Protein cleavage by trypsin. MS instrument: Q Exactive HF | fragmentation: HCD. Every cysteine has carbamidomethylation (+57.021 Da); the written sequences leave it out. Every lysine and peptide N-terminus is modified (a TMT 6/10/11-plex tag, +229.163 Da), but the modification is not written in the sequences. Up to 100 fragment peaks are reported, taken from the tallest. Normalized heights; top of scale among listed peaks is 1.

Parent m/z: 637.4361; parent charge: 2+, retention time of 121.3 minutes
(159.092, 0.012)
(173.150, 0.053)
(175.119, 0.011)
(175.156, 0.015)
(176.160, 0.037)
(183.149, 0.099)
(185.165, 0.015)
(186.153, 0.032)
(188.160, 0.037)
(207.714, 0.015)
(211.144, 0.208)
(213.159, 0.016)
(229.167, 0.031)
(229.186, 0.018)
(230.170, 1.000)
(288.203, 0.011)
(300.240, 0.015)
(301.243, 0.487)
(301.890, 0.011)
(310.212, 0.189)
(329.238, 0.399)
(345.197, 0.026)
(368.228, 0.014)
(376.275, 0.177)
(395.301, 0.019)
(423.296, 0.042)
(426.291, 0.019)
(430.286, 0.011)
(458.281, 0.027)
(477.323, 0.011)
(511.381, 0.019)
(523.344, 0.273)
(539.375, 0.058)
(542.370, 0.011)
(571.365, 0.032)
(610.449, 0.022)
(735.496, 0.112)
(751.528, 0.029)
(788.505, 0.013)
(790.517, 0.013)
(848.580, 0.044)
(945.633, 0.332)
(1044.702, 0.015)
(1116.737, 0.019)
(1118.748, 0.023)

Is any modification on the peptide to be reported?
No, none.

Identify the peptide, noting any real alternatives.
VPLVIFK (almost certain)

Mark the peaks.
- 183.149: internal-PL-CO
- 185.165: internal-LV-CO
- 211.144: internal-PL
- 213.159: internal-LV
- 230.170: whole tag
- 301.243: a1
- 310.212: internal-PLV
- 329.238: b1
- 376.275: y1
- 423.296: internal-PLVI
- 426.291: b2
- 511.381: a3
- 523.344: y2
- 539.375: b3
- 735.496: y4
- 751.528: b5
- 848.580: y5
- 945.633: y6

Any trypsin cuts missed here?
No missed cleavages.

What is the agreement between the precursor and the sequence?
Against the calculated m/z of 637.4360, the error is +0.1 ppm.